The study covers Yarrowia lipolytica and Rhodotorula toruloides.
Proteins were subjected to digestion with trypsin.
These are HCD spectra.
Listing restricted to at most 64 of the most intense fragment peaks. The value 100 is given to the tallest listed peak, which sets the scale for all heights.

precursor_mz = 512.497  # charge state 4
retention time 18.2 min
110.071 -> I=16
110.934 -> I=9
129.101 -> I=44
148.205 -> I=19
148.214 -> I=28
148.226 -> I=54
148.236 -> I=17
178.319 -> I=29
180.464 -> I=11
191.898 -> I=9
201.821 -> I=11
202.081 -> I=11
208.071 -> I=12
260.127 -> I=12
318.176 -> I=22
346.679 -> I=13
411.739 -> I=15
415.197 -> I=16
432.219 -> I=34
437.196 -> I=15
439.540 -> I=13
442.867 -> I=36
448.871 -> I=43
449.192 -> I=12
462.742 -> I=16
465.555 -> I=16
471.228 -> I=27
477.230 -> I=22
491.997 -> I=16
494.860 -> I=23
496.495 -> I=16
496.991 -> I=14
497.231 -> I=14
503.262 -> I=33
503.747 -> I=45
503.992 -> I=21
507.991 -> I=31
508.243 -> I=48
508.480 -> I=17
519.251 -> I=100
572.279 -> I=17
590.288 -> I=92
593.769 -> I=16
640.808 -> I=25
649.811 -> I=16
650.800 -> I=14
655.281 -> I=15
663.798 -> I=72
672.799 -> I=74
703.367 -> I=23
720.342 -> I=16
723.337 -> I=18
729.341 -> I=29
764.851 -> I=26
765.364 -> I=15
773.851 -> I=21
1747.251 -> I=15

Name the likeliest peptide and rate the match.
1. KGDTVTM(+15.99)HYHGTLASNGNK: secure

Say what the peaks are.
318.176	y3
432.219	y4
519.251	y5
260.127	y5^2
590.288	y6
703.367	y7
649.811	y12^2
723.337	y13^2
773.851	y14^2
593.769	b10^2
672.799	b12^2
448.871	b12^3
729.341	b13^2
764.851	b14^2
129.101	y1-H2O
415.197	y4-NH3
572.279	y6-H2O
640.808	y12-H2O^2
663.798	b12-H2O^2
720.342	b13-H2O^2
496.495	prec-CH4SO^4
507.991	prec-H2O^4
508.243	prec-NH3^4
202.081	int(SN)
110.071	imm(H)

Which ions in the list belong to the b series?
b10, b12, b13 and b14.